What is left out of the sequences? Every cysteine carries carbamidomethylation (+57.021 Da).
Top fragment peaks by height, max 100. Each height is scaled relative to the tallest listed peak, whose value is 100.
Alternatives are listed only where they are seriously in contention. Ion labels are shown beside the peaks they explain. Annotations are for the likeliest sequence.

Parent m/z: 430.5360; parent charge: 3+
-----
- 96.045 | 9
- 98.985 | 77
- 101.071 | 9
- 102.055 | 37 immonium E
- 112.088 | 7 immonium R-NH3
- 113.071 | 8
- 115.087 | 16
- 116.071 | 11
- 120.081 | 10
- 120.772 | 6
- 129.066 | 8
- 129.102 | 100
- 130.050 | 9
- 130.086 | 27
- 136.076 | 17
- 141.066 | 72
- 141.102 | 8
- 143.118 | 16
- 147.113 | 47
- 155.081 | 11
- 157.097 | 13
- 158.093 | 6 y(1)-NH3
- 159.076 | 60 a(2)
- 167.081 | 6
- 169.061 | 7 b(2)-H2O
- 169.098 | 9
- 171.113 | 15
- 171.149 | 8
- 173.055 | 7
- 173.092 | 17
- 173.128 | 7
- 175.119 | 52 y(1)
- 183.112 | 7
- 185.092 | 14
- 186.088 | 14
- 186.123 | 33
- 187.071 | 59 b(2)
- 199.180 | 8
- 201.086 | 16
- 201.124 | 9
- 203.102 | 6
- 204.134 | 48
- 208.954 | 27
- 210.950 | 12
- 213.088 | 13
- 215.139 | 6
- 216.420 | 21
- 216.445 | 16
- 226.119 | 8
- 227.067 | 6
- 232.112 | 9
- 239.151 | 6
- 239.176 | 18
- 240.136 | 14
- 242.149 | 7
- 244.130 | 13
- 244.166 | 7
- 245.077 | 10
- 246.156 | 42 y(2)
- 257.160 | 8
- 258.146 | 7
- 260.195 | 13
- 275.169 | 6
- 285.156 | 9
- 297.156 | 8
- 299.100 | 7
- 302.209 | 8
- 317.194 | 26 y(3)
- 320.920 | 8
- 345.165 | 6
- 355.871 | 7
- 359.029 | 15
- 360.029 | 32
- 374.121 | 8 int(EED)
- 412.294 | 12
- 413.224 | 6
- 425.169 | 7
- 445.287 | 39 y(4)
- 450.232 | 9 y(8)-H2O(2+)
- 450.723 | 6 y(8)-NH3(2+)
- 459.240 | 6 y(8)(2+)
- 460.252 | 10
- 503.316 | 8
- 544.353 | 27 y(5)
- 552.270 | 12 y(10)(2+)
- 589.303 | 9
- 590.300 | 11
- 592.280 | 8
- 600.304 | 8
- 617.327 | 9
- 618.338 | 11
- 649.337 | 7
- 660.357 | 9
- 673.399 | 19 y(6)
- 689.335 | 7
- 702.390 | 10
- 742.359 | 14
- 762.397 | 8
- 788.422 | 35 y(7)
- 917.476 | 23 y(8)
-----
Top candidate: ADGEEDEVKAAR
Est. probability: 0.99
Chemical formula: C51H84N16O23
Precursor error: -2.6 ppm
Intensity explained: 29%
Cleavages seen: 9 of 11
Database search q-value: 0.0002
Residues the ladder does not order: A1-D2, G3-E4

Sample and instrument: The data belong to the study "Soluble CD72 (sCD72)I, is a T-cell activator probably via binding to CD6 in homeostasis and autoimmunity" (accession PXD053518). This one is from Homo sapiens. Recorded for this sample: material: activated CD4+ T cells; clinical group: healthy; extract: anti-V5 immunoprecipitation, in-gel tryptic digest. Cleaved with trypsin. Instrument: Q Exactive HF; fragmentation: HCD.